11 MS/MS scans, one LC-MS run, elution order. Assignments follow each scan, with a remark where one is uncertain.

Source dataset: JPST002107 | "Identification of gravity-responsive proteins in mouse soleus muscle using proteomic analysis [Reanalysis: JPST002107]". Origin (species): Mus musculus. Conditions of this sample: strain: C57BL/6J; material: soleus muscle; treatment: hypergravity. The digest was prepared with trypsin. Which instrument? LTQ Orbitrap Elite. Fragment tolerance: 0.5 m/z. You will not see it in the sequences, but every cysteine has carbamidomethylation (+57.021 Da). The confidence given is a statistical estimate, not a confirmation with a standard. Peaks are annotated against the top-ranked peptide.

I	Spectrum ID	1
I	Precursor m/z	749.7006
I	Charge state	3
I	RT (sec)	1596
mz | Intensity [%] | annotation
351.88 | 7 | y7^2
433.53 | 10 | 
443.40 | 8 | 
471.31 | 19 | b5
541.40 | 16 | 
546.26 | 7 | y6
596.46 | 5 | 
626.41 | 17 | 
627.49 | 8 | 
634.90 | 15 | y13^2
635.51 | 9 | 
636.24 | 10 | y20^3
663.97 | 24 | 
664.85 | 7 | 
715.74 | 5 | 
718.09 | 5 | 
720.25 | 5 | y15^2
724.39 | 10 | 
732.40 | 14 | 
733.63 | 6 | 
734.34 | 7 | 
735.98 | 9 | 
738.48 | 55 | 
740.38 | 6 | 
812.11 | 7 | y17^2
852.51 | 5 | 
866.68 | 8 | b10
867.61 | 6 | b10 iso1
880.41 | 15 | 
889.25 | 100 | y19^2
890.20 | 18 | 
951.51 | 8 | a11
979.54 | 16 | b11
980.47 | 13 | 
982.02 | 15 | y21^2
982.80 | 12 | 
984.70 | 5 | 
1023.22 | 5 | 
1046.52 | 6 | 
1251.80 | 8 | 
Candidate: GARGEPGPSGLP[+15.9949]GPP[+15.9949]GERGGP[+15.9949]GSR
Probability correct: 35%

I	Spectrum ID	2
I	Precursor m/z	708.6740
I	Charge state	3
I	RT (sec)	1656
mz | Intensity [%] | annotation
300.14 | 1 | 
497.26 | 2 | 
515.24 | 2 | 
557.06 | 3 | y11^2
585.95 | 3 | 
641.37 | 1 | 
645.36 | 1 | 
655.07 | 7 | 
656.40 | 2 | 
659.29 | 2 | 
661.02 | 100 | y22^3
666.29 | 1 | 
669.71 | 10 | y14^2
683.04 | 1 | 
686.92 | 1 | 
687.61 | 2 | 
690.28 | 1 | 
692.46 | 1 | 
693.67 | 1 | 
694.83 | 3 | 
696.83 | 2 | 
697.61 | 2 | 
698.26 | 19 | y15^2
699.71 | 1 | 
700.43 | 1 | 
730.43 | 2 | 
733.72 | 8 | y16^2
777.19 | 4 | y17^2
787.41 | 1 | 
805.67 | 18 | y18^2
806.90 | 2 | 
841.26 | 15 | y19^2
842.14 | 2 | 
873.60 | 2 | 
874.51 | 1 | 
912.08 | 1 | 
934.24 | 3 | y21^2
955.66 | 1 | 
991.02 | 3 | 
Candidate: GSP[+15.9949]GEAGSAGPAGPP[+15.9949]GLRGSP[+15.9949]GSR
Probability correct: 35%

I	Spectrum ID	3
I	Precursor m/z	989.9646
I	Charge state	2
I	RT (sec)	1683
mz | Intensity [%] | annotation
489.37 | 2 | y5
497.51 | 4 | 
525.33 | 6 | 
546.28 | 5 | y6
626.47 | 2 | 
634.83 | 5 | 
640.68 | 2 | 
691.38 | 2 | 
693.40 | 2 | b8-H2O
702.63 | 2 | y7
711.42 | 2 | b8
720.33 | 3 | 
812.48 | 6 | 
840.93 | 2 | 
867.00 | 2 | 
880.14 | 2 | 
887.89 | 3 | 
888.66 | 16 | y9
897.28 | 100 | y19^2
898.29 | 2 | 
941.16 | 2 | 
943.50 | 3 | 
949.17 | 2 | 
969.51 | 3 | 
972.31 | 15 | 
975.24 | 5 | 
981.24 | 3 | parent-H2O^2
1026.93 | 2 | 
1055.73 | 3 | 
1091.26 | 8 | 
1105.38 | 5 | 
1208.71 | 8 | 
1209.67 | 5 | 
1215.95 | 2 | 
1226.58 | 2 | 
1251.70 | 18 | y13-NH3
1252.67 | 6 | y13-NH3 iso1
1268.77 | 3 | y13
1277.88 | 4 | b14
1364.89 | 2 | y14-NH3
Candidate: GEP[+15.9949]GPSGLP[+15.9949]GPP[+15.9949]GERGGP[+15.9949]GSR
Probability correct: 30%

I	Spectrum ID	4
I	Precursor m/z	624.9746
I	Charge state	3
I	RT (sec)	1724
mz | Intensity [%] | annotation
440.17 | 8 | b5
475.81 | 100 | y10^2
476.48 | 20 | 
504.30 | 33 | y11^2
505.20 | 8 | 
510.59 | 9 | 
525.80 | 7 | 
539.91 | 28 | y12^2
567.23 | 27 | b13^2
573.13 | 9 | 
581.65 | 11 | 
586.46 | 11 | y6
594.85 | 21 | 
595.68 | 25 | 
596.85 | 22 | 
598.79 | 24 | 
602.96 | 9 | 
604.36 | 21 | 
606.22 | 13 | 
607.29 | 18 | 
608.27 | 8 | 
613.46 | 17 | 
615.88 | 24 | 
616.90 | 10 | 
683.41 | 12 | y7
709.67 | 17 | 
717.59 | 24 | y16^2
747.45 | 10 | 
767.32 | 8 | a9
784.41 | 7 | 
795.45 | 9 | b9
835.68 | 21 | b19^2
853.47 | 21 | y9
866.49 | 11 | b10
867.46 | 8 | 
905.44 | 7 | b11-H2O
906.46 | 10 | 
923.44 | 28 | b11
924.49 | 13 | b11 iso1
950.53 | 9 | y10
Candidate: VGP[+15.9949]P[+15.9949]GPSGNAGPP[+15.9949]GPP[+15.9949]GP[+15.9949]VGK
Probability correct: 25%
Next best: VGP[+15.9949]P[+15.9949]GPSGNAGPP[+15.9949]GP[+15.9949]P[+15.9949]GPVGK (prob. 5%)
Too few site-determining ions to place the modification firmly.

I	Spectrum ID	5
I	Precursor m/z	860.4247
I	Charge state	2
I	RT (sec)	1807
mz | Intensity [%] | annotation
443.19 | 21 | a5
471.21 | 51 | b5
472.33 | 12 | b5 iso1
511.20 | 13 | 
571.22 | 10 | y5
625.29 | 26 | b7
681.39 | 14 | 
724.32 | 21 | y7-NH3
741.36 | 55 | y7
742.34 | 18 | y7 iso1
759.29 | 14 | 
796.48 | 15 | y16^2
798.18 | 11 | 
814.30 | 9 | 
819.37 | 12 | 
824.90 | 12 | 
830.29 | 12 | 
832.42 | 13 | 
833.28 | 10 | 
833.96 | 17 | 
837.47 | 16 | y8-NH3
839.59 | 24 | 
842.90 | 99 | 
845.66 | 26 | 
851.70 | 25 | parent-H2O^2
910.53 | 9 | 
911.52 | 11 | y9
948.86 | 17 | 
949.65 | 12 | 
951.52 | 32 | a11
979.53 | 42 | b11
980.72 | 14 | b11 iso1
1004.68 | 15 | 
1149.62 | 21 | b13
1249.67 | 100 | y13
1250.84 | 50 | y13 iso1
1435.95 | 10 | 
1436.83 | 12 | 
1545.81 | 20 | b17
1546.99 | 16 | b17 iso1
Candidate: GARGEPGPSGLP[+15.9949]GPP[+15.9949]GER
Probability correct: 35%

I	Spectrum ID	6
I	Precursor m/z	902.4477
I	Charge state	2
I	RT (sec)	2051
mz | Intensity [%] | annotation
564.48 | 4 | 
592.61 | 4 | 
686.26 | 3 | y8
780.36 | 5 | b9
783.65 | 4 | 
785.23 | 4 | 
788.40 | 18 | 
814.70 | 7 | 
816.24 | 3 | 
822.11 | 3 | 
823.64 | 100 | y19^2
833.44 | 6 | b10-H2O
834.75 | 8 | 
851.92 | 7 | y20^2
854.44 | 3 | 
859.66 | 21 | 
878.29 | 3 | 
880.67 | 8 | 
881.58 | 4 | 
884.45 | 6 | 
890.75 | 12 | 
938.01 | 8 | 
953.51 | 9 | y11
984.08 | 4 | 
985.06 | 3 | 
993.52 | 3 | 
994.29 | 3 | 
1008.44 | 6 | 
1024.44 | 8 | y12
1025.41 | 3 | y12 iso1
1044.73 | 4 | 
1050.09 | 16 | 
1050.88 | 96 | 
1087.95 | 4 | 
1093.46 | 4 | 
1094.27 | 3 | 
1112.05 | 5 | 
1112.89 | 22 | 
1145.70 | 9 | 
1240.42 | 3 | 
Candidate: TGPP[+15.9949]GPSGIAGPP[+15.9949]GP[+15.9949]P[+15.9949]GAAGK
Probability correct: 15%
Next best: TGPP[+15.9949]GPSGIAGP[+15.9949]P[+15.9949]GPP[+15.9949]GAAGK (prob. 15%)
Too few site-determining ions to place the modification firmly.

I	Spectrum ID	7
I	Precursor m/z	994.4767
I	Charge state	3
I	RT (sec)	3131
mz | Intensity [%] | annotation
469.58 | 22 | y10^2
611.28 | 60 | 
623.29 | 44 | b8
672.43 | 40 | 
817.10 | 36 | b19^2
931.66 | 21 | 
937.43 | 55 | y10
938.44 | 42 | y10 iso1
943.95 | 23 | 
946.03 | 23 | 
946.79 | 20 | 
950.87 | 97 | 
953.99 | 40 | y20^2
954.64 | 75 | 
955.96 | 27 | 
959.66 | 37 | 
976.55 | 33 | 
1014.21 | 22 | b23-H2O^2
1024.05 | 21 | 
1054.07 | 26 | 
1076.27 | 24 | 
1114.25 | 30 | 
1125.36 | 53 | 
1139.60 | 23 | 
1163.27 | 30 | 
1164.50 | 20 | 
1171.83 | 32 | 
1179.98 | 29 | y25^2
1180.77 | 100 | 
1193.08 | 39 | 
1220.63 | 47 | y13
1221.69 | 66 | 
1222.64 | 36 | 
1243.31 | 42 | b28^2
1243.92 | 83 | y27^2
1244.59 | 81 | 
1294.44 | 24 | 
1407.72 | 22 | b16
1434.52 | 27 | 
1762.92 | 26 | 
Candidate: GPP[+15.9949]GAVGAP[+15.9949]GPQGFQGPAGEPGEPGQTGPAGPR
Probability correct: 35%

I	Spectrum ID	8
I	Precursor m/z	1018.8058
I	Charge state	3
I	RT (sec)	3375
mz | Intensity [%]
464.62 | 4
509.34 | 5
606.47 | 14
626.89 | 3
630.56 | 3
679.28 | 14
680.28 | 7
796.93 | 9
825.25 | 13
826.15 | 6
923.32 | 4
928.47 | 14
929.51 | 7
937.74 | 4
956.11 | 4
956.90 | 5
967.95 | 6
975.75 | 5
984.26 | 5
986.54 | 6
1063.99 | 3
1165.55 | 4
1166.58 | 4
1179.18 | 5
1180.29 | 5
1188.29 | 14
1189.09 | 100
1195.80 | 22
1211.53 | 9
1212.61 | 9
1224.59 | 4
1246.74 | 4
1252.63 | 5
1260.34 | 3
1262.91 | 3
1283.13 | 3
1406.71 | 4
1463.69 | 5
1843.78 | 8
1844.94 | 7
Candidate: no peptide assigned

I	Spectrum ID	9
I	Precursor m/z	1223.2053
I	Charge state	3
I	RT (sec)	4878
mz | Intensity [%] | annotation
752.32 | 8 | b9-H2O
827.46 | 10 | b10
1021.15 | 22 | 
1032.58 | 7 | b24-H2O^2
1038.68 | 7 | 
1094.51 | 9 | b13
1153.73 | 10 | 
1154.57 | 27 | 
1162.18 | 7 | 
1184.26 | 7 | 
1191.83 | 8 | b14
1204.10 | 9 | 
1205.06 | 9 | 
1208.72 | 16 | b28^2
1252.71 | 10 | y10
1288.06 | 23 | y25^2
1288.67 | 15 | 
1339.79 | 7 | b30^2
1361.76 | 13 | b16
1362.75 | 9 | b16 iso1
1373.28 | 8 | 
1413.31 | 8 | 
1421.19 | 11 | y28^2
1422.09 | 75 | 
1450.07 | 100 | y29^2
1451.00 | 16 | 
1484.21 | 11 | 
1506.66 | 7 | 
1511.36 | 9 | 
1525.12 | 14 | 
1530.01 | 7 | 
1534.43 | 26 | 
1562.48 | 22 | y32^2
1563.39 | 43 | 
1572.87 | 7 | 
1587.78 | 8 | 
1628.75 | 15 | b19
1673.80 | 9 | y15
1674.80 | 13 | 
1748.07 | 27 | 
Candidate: GSQGSQGPAGPP[+15.9949]GPP[+15.9949]GPP[+15.9949]GPP[+15.9949]GVSGGGYDFGFEGDFYR
Probability correct: 25%

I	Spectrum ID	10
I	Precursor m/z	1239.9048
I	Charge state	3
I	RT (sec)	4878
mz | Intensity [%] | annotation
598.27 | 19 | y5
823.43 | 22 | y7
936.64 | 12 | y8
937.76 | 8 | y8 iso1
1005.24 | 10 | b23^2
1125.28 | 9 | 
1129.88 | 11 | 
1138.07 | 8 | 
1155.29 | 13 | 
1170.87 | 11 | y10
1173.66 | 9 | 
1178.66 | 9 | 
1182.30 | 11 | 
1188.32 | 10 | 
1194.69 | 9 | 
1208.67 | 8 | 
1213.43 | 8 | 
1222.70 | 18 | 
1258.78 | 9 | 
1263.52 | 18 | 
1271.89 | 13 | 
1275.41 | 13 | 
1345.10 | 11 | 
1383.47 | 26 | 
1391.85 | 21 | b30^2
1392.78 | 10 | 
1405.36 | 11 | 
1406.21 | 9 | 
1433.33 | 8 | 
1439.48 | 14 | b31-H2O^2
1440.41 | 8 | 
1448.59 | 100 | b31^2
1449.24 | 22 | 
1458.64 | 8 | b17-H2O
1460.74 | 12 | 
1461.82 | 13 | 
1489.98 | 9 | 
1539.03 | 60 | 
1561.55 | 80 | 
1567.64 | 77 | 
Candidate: TGDS[+79.9663]GPAGPPGPPGPPGPPGPPSGGYDFSFLPQPPQEK
Probability correct: 20%
Next best: TGDSGPAGPPGPPGPPGPPGPPSGGY[+79.9663]DFSFLPQPPQEK (prob. 15%); T[+79.9663]GDSGPAGPPGPPGPPGPPGPPSGGYDFSFLPQPPQEK (prob. 10%)
Too few site-determining ions to place the modification firmly.

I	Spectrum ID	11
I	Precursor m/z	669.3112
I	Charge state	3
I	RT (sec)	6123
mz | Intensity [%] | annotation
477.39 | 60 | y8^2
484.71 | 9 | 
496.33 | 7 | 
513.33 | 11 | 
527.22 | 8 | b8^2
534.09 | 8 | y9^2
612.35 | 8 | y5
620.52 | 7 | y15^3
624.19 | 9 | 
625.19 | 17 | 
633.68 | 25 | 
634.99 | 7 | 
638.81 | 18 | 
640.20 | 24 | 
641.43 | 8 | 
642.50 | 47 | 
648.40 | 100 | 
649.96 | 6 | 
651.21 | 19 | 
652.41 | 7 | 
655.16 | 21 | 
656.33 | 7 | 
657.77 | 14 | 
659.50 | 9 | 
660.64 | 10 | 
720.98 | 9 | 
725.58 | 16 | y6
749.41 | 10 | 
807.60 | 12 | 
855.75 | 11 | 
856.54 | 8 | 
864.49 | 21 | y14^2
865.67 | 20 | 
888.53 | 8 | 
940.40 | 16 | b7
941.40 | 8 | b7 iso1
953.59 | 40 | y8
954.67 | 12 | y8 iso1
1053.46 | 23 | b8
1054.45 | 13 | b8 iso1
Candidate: M[+15.9949]MDFETFLPMLQHISK, carrying a sodium ion in place of a proton (+21.982 Da) at an undetermined site
Probability correct: 45%
Next best: MM[+15.9949]DFETFLPMLQHISK + a sodium ion in place of a proton (+21.982 Da) (site open) (prob. 40%)
Too few site-determining ions to place the modification firmly.
Source protein: Myosin light chain 3 (Myl3, P09542)